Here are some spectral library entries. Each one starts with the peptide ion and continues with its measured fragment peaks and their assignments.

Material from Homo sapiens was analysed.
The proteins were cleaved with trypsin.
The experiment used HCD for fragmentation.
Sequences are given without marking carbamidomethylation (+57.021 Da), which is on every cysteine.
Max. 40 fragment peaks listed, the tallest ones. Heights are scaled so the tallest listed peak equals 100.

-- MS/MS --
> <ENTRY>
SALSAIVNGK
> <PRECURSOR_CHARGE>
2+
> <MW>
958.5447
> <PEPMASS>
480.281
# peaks
(110.072 : 17)
(120.081 : 26)
(129.103 : 14) = y1-H2O
(130.087 : 9) = y1-NH3
(131.082 : 63) = a2
(136.076 : 22)
(147.113 : 10) = y1
(157.134 : 14) = AL-CO internal
(159.077 : 63) = b2
(173.129 : 16) = LS-CO internal
(175.120 : 22)
(185.129 : 12) = AL internal
(185.165 : 9)
(187.145 : 10)
(201.124 : 21) = LS internal
(204.135 : 11) = y2
(227.139 : 9)
(232.141 : 16)
(254.150 : 13) = b3-H2O
(272.160 : 32) = b3
(301.151 : 13) = y3-NH3
(308.680 : 9)
(318.177 : 38) = y3
(355.126 : 9)
(400.220 : 8) = y4-NH3
(417.247 : 36) = y4
(453.565 : 19)
(474.897 : 15)
(516.254 : 28)
(530.331 : 26) = y5
(554.791 : 11)
(560.299 : 10)
(580.250 : 21)
(601.368 : 46) = y6
(612.305 : 8)
(615.321 : 12)
(662.825 : 9)
(663.329 : 13)
(688.400 : 100) = y7
(801.486 : 30) = y8
Probability: 99%